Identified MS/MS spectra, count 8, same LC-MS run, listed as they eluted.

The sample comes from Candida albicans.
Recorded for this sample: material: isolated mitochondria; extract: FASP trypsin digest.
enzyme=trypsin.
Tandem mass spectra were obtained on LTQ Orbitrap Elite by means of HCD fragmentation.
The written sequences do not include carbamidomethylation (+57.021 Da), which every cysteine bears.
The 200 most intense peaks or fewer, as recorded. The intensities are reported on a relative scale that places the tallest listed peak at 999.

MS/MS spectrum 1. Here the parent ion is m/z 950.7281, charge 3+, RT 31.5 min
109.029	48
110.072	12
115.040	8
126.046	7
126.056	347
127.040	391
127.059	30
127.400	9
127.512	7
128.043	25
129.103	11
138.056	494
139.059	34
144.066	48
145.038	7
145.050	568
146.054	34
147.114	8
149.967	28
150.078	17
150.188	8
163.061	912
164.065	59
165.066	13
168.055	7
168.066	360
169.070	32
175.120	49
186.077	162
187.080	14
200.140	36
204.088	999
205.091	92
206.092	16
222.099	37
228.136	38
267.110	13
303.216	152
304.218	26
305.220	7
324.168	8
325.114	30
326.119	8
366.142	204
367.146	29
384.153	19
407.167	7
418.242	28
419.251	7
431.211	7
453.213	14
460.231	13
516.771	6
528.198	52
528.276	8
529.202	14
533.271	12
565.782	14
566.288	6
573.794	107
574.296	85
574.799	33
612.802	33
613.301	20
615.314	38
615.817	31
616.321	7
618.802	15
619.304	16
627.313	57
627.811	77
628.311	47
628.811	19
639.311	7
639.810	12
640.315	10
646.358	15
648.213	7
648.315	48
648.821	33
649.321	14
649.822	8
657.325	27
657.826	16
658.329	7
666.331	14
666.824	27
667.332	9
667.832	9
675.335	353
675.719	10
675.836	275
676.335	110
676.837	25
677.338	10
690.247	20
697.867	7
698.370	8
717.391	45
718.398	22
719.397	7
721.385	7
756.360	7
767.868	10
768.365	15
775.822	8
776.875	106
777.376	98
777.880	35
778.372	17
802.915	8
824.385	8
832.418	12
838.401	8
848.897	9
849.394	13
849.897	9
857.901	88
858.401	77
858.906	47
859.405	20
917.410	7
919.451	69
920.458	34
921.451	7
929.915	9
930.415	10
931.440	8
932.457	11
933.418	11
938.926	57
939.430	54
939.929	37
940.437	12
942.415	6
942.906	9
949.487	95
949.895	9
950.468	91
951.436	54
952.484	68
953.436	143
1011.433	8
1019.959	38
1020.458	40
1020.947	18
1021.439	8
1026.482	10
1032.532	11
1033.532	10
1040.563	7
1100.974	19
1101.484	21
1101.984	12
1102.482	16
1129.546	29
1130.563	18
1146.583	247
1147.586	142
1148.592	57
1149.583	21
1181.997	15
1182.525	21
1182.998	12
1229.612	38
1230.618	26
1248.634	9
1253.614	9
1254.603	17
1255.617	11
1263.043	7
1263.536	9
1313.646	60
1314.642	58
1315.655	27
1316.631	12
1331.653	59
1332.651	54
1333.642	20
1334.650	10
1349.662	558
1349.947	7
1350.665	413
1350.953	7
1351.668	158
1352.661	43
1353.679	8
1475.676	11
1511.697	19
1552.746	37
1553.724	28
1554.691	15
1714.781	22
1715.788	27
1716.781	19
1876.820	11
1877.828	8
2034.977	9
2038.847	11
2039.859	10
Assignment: N[Glycan:HexNAc2Hex8]ISDALDDKR picked at isotope +1 (confidence 90%)
Calculated monoisotopic mass: 2848.1490 Da; Intensity explained: 57%; Order not shown by the fragments: none
Peak identities: 138.056: oxonium HexNAc fragment; 139.059: oxonium HexNAc fragment iso1; 144.066: oxonium HexNAc fragment; 168.066: oxonium HexNAc-2H2O; 169.070: oxonium HexNAc-2H2O iso1; 175.120: y1; 186.077: oxonium HexNAc-H2O; 187.080: oxonium HexNAc-H2O iso1; 200.140: a2; 204.088: oxonium HexNAc; 205.091: oxonium HexNAc iso1; 228.136: b2; 303.216: y2; 304.218: y2 iso1; 305.220: y2 iso2; 366.142: oxonium HexHexNAc; 367.146: oxonium HexHexNAc iso1; 418.242: y3; 460.231: y8^2; 528.198: oxonium Hex2HexNAc; 529.202: oxonium Hex2HexNAc iso1; 533.271: y4; 573.794: Y0^2; 574.296: Y0^2 iso1; 574.799: Y0^2 iso2; 646.358: y5; 675.335: Y1^2; 675.836: Y1^2 iso1; 676.335: Y1^2 iso2; 676.837: Y1^2 iso3; 717.391: y6; 718.398: y6 iso1; 719.397: y6 iso2; 776.875: Y2^2; 777.376: Y2^2 iso1; 777.880: Y2^2 iso2; 832.418: y7; 857.901: Y3^2; 858.401: Y3^2 iso1; 858.906: Y3^2 iso2; 859.405: Y3^2 iso3; 919.451: y8; 920.458: y8 iso1; 938.926: Y4^2; 939.430: Y4^2 iso1; 939.929: Y4^2 iso2; 940.437: Y4^2 iso3; 1019.959: Y5^2; 1020.458: Y5^2 iso1; 1032.532: y9; 1033.532: y9 iso1; 1146.583: Y0; 1147.586: Y0 iso1; 1148.592: Y0 iso2; 1349.662: Y1; 1350.665: Y1 iso1; 1351.668: Y1 iso2; 1352.661: Y1 iso3; 1552.746: Y2; 1714.781: Y3; 1715.788: Y3 iso1; 1716.781: Y3 iso2

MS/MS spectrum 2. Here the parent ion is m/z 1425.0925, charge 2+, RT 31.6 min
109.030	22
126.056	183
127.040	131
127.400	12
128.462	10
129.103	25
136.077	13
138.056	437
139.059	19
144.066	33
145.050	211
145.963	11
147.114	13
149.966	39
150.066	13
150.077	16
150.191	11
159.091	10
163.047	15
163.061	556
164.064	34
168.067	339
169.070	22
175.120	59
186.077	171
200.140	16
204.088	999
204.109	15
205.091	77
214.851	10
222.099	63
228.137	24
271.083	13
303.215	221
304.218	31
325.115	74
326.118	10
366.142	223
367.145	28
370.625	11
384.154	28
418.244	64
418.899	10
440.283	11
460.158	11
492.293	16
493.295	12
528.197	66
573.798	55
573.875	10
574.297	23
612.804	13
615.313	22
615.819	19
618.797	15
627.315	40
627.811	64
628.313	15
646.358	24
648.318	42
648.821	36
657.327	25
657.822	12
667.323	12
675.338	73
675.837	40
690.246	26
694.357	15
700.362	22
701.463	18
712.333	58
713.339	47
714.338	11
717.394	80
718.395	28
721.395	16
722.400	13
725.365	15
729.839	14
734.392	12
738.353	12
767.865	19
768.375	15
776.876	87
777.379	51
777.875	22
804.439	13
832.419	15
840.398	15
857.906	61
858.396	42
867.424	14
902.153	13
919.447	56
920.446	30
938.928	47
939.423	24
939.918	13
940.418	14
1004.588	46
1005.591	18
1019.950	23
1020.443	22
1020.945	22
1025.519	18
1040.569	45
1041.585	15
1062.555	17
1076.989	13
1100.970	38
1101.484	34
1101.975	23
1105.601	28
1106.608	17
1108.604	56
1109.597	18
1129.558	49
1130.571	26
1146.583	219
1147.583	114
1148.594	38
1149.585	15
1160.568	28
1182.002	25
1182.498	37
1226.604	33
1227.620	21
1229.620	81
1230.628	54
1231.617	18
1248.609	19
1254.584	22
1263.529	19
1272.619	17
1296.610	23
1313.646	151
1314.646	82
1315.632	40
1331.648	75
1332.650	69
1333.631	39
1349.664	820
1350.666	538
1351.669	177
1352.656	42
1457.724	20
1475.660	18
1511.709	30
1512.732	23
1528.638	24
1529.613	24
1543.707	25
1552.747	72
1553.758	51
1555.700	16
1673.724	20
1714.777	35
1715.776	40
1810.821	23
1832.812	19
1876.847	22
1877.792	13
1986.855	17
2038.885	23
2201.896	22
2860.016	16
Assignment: NISDALDDKR plus an N-glycan near 1703 Da; its composition is open (confidence 90%)
Peak identities: 138.056: oxonium HexNAc fragment; 139.059: oxonium HexNAc fragment iso1; 144.066: oxonium HexNAc fragment; 168.067: oxonium HexNAc-2H2O; 169.070: oxonium HexNAc-2H2O iso1; 175.120: y1; 186.077: oxonium HexNAc-H2O; 200.140: a2; 204.088: oxonium HexNAc; 205.091: oxonium HexNAc iso1; 228.137: b2; 303.215: y2; 304.218: y2 iso1; 366.142: oxonium HexHexNAc; 367.145: oxonium HexHexNAc iso1; 418.244: y3; 528.197: oxonium Hex2HexNAc; 573.798: Y0^2; 574.297: Y0^2 iso1; 646.358: y5; 675.338: Y1^2; 675.837: Y1^2 iso1; 700.362: y6-NH3; 717.394: y6; 718.395: y6 iso1; 776.876: Y2^2; 777.379: Y2^2 iso1; 777.875: Y2^2 iso2; 832.419: y7; 857.906: Y3^2; 919.447: y8; 920.446: y8 iso1; 938.928: Y4^2; 939.423: Y4^2 iso1; 939.918: Y4^2 iso2; 940.418: Y4^2 iso3; 1019.950: Y5^2; 1020.443: Y5^2 iso1; 1020.945: Y5^2 iso2; 1146.583: Y0; 1147.583: Y0 iso1; 1148.594: Y0 iso2; 1349.664: Y1; 1350.666: Y1 iso1; 1351.669: Y1 iso2; 1552.747: Y2; 1553.758: Y2 iso1; 1876.847: Y4; 2038.885: Y5

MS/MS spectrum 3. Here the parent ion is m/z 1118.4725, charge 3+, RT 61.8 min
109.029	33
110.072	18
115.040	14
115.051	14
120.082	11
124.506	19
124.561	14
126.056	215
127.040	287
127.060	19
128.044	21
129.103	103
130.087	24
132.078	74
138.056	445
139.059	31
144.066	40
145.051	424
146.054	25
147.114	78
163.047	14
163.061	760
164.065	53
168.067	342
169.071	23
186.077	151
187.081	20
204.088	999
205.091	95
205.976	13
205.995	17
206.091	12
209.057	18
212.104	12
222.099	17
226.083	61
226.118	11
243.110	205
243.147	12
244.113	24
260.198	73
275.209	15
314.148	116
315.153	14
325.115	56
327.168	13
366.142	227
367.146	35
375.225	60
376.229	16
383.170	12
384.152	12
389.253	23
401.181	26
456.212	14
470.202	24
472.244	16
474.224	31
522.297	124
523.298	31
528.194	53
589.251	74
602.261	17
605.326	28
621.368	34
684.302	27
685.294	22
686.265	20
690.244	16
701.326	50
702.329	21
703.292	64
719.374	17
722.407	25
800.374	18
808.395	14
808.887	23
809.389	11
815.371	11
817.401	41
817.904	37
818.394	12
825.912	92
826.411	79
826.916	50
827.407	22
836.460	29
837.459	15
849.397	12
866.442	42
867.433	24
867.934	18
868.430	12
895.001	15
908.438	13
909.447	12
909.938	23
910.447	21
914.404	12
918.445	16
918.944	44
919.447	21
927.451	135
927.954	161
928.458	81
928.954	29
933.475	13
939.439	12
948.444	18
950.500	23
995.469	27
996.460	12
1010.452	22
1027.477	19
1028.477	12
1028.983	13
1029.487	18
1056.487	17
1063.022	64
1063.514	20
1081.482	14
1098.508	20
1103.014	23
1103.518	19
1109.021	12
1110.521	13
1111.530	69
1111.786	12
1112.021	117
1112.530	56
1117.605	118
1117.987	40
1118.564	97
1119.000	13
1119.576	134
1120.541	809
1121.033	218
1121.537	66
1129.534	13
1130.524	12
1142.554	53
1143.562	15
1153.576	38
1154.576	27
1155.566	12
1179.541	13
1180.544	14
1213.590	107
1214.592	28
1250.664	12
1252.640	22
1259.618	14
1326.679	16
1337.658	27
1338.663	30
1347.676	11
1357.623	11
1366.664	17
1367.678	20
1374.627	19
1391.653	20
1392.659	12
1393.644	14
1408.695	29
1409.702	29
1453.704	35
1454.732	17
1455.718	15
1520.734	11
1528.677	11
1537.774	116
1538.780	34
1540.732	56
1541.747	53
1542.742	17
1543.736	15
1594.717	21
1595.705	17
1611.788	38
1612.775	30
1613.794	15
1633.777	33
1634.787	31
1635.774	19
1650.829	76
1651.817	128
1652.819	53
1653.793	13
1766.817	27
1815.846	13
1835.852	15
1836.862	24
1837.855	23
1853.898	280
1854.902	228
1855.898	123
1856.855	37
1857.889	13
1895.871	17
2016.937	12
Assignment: NQASSNVN[Glycan:HexNAc2Hex8]NTVFDIK (confidence 90%)
Calculated monoisotopic mass: 3352.3823 Da; Intensity explained: 45%; Order not shown by the fragments: N1-Q2, S5-N6
Peak identities: 129.103: y1-H2O; 130.087: y1-NH3; 138.056: oxonium HexNAc fragment; 139.059: oxonium HexNAc fragment iso1; 144.066: oxonium HexNAc fragment; 147.114: y1; 168.067: oxonium HexNAc-2H2O; 169.071: oxonium HexNAc-2H2O iso1; 186.077: oxonium HexNAc-H2O; 187.081: oxonium HexNAc-H2O iso1; 204.088: oxonium HexNAc; 205.091: oxonium HexNAc iso1; 226.083: b2-NH3; 243.110: b2; 244.113: b2 iso1; 260.198: y2; 314.148: b3; 315.153: b3 iso1; 366.142: oxonium HexHexNAc; 367.146: oxonium HexHexNAc iso1; 375.225: y3; 376.229: y3 iso1; 401.181: b4; 470.202: b5-H2O; 522.297: y4; 523.298: y4 iso1; 528.194: oxonium Hex2HexNAc; 602.261: b6; 621.368: y5; 684.302: b7-NH3; 701.326: b7; 702.329: b7 iso1; 722.407: y6; 825.912: Y0^2; 826.411: Y0^2 iso1; 826.916: Y0^2 iso2; 836.460: y7; 837.459: y7 iso1; 927.451: Y1^2; 927.954: Y1^2 iso1; 928.458: Y1^2 iso2; 928.954: Y1^2 iso3; 950.500: y8; 1111.530: b11-H2O; 1112.530: b11-H2O iso1; 1337.658: y12; 1338.663: y12 iso1; 1408.695: y13; 1409.702: y13 iso1; 1650.829: Y0; 1853.898: Y1; 1854.902: Y1 iso1; 1855.898: Y1 iso2

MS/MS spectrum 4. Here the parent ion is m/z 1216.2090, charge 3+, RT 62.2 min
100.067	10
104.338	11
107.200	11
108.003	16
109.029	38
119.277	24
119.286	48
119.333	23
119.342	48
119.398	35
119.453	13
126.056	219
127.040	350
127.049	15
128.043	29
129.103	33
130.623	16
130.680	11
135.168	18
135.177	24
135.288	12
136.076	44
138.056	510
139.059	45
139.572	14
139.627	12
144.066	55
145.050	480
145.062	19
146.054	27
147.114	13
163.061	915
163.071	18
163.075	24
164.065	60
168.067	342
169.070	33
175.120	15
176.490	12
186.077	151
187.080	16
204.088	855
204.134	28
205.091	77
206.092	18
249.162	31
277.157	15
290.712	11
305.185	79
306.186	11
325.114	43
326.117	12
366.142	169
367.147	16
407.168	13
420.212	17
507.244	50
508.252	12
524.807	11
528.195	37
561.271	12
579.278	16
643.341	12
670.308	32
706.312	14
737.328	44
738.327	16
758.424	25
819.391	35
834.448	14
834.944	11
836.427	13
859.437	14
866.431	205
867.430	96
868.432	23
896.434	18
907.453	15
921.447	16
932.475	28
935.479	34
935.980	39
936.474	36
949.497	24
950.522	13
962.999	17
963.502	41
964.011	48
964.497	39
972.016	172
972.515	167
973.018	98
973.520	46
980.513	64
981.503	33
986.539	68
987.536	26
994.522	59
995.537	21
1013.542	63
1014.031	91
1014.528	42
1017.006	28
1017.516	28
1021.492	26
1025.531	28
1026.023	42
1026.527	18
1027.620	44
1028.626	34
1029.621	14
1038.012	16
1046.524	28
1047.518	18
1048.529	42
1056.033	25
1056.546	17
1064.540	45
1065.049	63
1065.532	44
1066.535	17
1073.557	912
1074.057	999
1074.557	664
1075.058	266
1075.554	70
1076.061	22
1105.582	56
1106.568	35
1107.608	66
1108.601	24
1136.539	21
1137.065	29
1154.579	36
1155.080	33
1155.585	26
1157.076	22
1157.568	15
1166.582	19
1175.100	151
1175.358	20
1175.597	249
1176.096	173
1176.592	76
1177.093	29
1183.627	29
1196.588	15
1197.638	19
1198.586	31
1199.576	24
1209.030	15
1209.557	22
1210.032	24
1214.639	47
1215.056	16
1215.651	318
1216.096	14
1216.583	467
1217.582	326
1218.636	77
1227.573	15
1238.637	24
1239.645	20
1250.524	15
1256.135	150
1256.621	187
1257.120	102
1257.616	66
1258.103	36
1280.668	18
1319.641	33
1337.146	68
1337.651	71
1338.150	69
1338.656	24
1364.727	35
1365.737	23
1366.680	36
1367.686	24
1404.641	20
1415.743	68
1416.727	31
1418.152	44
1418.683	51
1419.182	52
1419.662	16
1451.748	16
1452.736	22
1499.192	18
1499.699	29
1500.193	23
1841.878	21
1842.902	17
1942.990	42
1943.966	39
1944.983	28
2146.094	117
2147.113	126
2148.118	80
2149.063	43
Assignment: IYSN[Glycan:HexNAc2Hex8]TSGILKPVYSDTGK picked at isotope +1 (confidence 90%)
Calculated monoisotopic mass: 3644.5861 Da; Intensity explained: 53%; Order not shown by the fragments: I1-T5, S6-I8, P11-V12, G17-K18
Peak identities: 127.049: internal SG-H2O; 129.103: y1-H2O; 136.076: imm Y; 138.056: oxonium HexNAc fragment; 139.059: oxonium HexNAc fragment iso1; 144.066: oxonium HexNAc fragment; 145.062: internal SG; 168.067: oxonium HexNAc-2H2O; 169.070: oxonium HexNAc-2H2O iso1; 186.077: oxonium HexNAc-H2O; 187.080: oxonium HexNAc-H2O iso1; 204.088: oxonium HexNAc; 204.134: y2; 205.091: oxonium HexNAc iso1; 249.162: a2; 305.185: y3; 306.186: y3 iso1; 366.142: oxonium HexHexNAc; 367.147: oxonium HexHexNAc iso1; 420.212: y4; 507.244: y5; 508.252: y5 iso1; 528.195: oxonium Hex2HexNAc; 579.278: b5; 670.308: y6; 819.391: b8-NH3; 866.431: y8; 867.430: y8 iso1; 868.432: y8 iso2; 932.475: b9-NH3; 949.497: b9; 972.016: Y0^2; 972.515: Y0^2 iso1; 973.018: Y0^2 iso2; 973.520: Y0^2 iso3; 994.522: y9; 1073.557: Y1^2; 1074.057: Y1^2 iso1; 1074.557: Y1^2 iso2; 1075.058: Y1^2 iso3; 1107.608: y10; 1175.100: Y2^2; 1175.597: Y2^2 iso1; 1176.096: Y2^2 iso2; 1176.592: Y2^2 iso3; 1256.135: Y3^2; 1337.146: Y4^2; 1337.651: Y4^2 iso1; 1338.150: Y4^2 iso2; 1338.656: Y4^2 iso3; 1364.727: y13; 1365.737: y13 iso1; 1418.152: Y5^2; 1942.990: Y0; 2146.094: Y1; 2147.113: Y1 iso1; 2148.118: Y1 iso2

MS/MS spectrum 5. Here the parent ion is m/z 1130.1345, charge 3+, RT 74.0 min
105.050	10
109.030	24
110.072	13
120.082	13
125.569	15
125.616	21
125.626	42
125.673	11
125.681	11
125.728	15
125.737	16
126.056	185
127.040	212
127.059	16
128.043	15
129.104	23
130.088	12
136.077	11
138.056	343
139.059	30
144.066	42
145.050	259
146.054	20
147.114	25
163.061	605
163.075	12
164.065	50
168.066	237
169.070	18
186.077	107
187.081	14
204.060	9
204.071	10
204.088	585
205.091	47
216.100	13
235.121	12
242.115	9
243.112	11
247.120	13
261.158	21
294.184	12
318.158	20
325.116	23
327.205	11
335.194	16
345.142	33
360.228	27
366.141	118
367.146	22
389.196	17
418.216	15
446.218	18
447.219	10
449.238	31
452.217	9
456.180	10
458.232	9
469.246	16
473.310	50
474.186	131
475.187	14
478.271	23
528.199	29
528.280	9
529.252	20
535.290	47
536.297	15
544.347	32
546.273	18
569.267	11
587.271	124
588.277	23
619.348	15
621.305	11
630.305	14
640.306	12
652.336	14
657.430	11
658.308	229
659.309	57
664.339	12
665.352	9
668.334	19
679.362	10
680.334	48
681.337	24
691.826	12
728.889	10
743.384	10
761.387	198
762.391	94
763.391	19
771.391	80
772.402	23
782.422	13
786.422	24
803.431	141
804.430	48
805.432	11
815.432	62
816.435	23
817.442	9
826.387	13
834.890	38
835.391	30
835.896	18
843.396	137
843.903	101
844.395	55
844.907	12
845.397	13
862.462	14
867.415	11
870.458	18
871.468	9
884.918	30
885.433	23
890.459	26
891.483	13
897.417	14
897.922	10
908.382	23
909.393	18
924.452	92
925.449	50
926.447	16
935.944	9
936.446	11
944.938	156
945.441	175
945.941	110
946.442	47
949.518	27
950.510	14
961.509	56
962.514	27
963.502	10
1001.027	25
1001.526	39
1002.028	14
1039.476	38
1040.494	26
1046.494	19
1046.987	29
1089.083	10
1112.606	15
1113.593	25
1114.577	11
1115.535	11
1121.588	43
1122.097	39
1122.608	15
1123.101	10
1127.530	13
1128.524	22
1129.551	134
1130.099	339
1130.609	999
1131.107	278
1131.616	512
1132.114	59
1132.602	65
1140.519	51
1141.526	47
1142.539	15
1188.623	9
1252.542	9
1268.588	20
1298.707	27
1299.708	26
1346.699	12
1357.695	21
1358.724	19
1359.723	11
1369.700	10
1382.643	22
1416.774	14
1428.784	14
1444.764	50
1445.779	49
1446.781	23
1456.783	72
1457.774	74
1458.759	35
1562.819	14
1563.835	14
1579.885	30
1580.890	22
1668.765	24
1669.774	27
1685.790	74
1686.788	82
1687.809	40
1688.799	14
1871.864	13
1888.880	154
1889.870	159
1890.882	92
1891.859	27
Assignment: FGVNQTDYPEGPSFK with an N-glycan of about 1703 Da, composition not settled (confidence 90%)
Peak identities: 120.082: imm F; 129.104: y1-H2O; 138.056: oxonium HexNAc fragment; 139.059: oxonium HexNAc fragment iso1; 144.066: oxonium HexNAc fragment; 147.114: y1; 168.066: oxonium HexNAc-2H2O; 169.070: oxonium HexNAc-2H2O iso1; 186.077: oxonium HexNAc-H2O; 187.081: oxonium HexNAc-H2O iso1; 204.088: oxonium HexNAc; 205.091: oxonium HexNAc iso1; 242.115: internal GPS; 243.112: internal NQ; 345.142: internal QTD; 366.141: oxonium HexHexNAc; 367.146: oxonium HexHexNAc iso1; 418.216: b4; 478.271: y4; 528.199: oxonium Hex2HexNAc; 535.290: y5; 536.297: y5 iso1; 546.273: b5; 761.387: y7; 762.391: y7 iso1; 763.391: y7 iso2; 843.396: Y0^2; 843.903: Y0^2 iso1; 908.382: b8-NH3; 909.393: b8-NH3 iso1; 924.452: y8; 925.449: y8 iso1; 926.447: y8 iso2; 944.938: Y1^2; 945.441: Y1^2 iso1; 945.941: Y1^2 iso2; 946.442: Y1^2 iso3; 1039.476: y9; 1046.494: Y2^2; 1046.987: Y2^2 iso1; 1140.519: y10; 1141.526: y10 iso1; 1142.539: y10 iso2; 1268.588: y11; 1382.643: y12; 1685.790: Y0; 1686.788: Y0 iso1; 1888.880: Y1; 1889.870: Y1 iso1; 1890.882: Y1 iso2

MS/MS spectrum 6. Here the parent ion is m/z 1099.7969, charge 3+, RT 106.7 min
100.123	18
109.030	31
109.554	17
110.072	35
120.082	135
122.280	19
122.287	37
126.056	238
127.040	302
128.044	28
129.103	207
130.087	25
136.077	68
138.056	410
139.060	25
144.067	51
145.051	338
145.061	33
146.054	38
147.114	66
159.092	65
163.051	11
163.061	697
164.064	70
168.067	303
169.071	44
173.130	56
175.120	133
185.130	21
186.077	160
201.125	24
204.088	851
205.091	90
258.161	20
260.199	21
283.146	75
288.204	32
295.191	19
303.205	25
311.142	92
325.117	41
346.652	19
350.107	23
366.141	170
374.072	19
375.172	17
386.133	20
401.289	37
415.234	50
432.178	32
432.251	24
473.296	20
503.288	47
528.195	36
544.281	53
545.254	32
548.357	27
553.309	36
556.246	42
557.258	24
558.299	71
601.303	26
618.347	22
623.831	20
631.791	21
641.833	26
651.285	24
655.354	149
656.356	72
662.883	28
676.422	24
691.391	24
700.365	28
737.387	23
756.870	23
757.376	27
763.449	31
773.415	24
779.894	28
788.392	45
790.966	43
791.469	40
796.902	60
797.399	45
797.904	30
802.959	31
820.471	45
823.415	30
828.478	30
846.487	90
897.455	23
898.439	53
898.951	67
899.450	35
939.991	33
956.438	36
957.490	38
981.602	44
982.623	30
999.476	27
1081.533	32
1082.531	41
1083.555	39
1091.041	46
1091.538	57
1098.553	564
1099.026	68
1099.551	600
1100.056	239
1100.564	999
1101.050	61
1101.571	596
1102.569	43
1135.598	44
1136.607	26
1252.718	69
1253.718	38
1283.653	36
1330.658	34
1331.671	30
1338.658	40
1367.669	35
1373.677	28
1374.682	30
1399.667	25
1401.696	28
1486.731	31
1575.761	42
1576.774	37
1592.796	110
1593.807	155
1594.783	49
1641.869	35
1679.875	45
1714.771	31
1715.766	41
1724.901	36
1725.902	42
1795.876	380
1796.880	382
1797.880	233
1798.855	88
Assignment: FYFSNN[Glycan:HexNAc2Hex8]GSQFLIR picked at isotope +2 (confidence 90%)
Calculated monoisotopic mass: 3294.3597 Da; Intensity explained: 34%; Order not shown by the fragments: F1-Y2, S4-N6
Peak identities: 120.082: imm F; 136.077: imm Y; 138.056: oxonium HexNAc fragment; 139.060: oxonium HexNAc fragment iso1; 144.067: oxonium HexNAc fragment; 145.061: internal GS; 168.067: oxonium HexNAc-2H2O; 169.071: oxonium HexNAc-2H2O iso1; 175.120: y1; 186.077: oxonium HexNAc-H2O; 204.088: oxonium HexNAc; 205.091: oxonium HexNAc iso1; 283.146: a2; 288.204: y2; 311.142: b2; 366.141: oxonium HexHexNAc; 401.289: y3; 528.195: oxonium Hex2HexNAc; 548.357: y4; 641.833: y11^2; 676.422: y5; 763.449: y6; 796.902: Y0^2; 797.399: Y0^2 iso1; 797.904: Y0^2 iso2; 820.471: y7; 898.439: Y1^2; 1135.598: y10; 1136.607: y10 iso1; 1592.796: Y0; 1593.807: Y0 iso1; 1795.876: Y1; 1796.880: Y1 iso1; 1797.880: Y1 iso2

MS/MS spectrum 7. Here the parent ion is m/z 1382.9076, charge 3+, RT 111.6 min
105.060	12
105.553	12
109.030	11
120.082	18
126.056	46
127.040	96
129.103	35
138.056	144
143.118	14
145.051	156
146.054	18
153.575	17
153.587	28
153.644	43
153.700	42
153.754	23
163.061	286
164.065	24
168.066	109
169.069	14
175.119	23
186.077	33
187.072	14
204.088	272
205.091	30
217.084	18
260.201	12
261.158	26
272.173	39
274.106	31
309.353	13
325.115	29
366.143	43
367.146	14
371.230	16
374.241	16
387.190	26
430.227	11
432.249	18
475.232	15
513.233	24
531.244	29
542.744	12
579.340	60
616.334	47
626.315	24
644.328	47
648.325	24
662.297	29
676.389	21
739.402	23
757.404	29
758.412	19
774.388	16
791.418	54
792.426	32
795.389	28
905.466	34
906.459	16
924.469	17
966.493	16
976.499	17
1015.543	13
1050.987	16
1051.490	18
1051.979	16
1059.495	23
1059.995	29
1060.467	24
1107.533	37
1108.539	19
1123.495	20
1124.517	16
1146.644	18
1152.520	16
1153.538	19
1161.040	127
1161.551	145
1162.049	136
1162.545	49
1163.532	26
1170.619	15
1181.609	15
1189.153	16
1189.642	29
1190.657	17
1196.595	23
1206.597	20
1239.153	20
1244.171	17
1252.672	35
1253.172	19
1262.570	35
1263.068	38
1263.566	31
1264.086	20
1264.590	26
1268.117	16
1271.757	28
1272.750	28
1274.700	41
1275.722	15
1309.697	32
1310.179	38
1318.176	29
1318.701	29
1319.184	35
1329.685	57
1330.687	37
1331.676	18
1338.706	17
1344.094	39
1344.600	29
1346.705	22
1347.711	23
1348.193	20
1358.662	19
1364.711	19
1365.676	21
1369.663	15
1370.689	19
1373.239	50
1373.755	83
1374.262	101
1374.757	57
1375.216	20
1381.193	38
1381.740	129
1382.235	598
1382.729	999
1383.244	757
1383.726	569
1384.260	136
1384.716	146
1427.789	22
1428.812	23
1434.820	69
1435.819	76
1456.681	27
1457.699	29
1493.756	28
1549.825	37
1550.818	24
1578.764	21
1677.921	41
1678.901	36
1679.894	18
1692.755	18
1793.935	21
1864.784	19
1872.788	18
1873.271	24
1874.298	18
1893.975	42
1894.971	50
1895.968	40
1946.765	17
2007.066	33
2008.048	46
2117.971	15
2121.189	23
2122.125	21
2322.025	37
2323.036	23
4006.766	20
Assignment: FDWNVSYVMANPDGIHPR plus an N-glycan near 2029 Da; its composition is open (confidence 90%)
Peak identities: 120.082: imm F; 138.056: oxonium HexNAc fragment; 168.066: oxonium HexNAc-2H2O; 169.069: oxonium HexNAc-2H2O iso1; 175.119: y1; 186.077: oxonium HexNAc-H2O; 204.088: oxonium HexNAc; 205.091: oxonium HexNAc iso1; 272.173: y2; 366.143: oxonium HexHexNAc; 367.146: oxonium HexHexNAc iso1; 579.340: y5; 662.297: b5; 791.418: y7; 792.426: y7 iso1; 905.466: y8; 976.499: y9; 1059.495: Y0^2; 1059.995: Y0^2 iso1; 1107.533: y10; 1108.539: y10 iso1; 1161.040: Y1^2; 1161.551: Y1^2 iso1; 1162.049: Y1^2 iso2; 1162.545: Y1^2 iso3; 1206.597: y11; 1262.570: Y2^2; 1263.068: Y2^2 iso1; 1263.566: Y2^2 iso2; 1456.681: y13; 1692.755: b15-NH3

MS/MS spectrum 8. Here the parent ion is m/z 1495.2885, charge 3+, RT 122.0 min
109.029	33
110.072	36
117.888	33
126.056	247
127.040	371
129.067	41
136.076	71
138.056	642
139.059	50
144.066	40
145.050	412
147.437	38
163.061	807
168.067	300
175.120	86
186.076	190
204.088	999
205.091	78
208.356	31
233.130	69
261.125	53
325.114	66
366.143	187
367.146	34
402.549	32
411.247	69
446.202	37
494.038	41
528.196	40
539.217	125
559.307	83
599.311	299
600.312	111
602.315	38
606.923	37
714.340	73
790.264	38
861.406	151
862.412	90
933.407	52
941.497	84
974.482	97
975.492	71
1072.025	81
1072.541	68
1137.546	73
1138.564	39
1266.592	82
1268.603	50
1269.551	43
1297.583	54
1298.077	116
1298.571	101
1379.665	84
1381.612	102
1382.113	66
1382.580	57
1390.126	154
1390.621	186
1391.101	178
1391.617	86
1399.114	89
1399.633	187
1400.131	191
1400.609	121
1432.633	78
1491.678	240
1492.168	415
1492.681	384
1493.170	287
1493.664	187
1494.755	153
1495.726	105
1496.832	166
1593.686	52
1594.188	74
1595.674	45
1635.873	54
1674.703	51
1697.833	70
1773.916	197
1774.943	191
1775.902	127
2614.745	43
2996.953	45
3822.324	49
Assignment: GQPYYDTSGN[Glycan:HexNAc6Hex3]TTDIEYIFDGMHVR (confidence 90%)
Calculated monoisotopic mass: 4482.8579 Da; Intensity explained: 50%; Order not shown by the fragments: G1-Q2, P3-Y4, Y5-D13, G20-M21, H22-V23
Peak identities: 110.072: imm H; 136.076: imm Y; 138.056: oxonium HexNAc fragment; 139.059: oxonium HexNAc fragment iso1; 144.066: oxonium HexNAc fragment; 168.067: oxonium HexNAc-2H2O; 175.120: y1; 186.076: oxonium HexNAc-H2O; 204.088: oxonium HexNAc; 205.091: oxonium HexNAc iso1; 233.130: internal PY-CO; 261.125: internal PY; 366.143: oxonium HexHexNAc; 367.146: oxonium HexHexNAc iso1; 411.247: y3; 446.202: b4; 528.196: oxonium Hex2HexNAc; 539.217: internal PYYD; 599.311: y5; 600.312: y5 iso1; 714.340: y6; 861.406: y7; 862.412: y7 iso1; 974.482: y8; 975.492: y8 iso1; 1137.546: y9; 1266.592: y10; 1297.583: y22^2; 1298.077: y22^2 iso1; 1298.571: y22^2 iso2; 1379.665: y11; 1390.126: Y0^2; 1390.621: Y0^2 iso1; 1491.678: Y1^2; 1492.168: Y1^2 iso1; 1492.681: Y1^2 iso2